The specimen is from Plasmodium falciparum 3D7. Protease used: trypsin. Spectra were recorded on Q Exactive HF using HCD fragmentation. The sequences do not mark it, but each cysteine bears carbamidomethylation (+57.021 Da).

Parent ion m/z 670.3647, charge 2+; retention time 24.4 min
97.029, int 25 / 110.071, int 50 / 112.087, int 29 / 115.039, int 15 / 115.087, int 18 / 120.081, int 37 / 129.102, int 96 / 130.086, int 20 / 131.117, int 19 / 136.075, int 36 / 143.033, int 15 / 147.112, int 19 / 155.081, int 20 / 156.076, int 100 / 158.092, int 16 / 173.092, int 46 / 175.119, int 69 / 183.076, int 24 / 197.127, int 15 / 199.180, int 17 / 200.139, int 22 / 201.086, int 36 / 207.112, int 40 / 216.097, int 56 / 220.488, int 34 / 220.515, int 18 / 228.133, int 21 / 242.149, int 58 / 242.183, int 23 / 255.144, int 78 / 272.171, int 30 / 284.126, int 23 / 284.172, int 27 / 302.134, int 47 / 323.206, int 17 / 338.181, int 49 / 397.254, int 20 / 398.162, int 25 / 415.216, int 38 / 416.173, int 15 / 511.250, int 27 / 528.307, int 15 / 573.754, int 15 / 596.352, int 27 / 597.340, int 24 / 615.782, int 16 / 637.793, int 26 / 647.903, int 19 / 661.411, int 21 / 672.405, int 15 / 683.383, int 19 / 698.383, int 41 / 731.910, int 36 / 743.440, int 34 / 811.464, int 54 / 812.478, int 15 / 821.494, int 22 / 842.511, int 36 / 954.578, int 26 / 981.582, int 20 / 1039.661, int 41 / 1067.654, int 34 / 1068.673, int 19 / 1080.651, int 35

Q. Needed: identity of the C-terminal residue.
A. H = histidine.

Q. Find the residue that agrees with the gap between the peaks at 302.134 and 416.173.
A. The gap equals 114.039 and corresponds to asparagine (N), which has a residue mass of 114.043.

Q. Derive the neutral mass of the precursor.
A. Mass (neutral) 1338.715 Da, computed as (m/z − 1.00728) × 2.

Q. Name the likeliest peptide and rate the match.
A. EATNILTAELKH (99%)

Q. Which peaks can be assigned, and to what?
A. 156.076 (y1 +H), 284.172 (y2 +K), 397.254 (y3 +L), 597.340 (y5 +AE), 698.383 (y6 +T), 811.464 (y7 +L), 201.086 (b2 +EA), 302.134 (b3 +T), 416.173 (b4 +N), 183.076 (b2-18), 284.126 (b3-18), 398.162 (b4-18), 511.250 (b5-18), 173.092 (a2), 415.216 (internal LTAE), 110.071 (imm(H))

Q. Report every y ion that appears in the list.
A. y1, y2, y3, y5, y6 and y7.

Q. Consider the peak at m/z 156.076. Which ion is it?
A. m/z 156.076 is due to y1, that is, the last residue (H), charge 1+.